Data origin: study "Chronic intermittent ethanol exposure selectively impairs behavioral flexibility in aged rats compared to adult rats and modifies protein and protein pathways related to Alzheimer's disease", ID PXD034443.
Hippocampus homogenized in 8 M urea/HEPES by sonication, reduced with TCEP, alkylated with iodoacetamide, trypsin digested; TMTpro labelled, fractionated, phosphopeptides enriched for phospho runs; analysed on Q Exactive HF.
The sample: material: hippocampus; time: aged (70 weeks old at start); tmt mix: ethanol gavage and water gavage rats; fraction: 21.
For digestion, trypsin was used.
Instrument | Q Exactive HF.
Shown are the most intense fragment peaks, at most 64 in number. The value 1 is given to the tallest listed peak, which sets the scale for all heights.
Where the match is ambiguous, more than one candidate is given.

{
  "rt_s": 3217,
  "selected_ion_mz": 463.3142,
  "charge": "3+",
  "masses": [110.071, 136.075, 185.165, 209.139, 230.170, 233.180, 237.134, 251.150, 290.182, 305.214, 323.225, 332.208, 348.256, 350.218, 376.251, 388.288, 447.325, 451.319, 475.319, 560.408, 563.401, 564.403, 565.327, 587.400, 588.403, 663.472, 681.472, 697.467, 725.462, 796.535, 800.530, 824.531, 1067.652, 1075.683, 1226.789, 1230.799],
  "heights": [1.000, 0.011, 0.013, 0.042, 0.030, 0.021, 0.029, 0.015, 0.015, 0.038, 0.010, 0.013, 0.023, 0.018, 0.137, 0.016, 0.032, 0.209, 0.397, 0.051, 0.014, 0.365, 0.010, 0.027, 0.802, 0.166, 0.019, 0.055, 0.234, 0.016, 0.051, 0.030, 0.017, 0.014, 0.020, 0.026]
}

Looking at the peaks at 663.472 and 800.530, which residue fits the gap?
gap=137.058; residue=histidine (H); residue mass=137.059

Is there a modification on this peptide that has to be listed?
Yes, namely a TMTpro tag on the N-terminus and a TMTpro tag on K7.

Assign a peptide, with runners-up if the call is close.
* [TMTpro]-AVLHVLK[TMTpro] | 0.99

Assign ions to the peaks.
imm(H) at 110.071, b3 at 588.403, b2 at 475.319, y2 at 564.403, b4 at 725.462, y1 at 451.319, y3 at 663.472, b1 at 376.251, a4 at 697.467, y4 at 800.530, a3 at 560.408, int HV-CO at 209.139, cleaved tag at 305.214, a2 at 447.325, b5 at 824.531, int HV at 237.134, a1 at 348.256, int VLH at 350.218, a5 at 796.535, int LH at 251.150

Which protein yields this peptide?
Ectopic P-granules 5 autophagy tethering factor (Epg5, A0A0G2JZ84), residues 689 to 695 (not unique: other genes encoding it, 1).

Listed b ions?
b1, b2, b3, b4 and b5.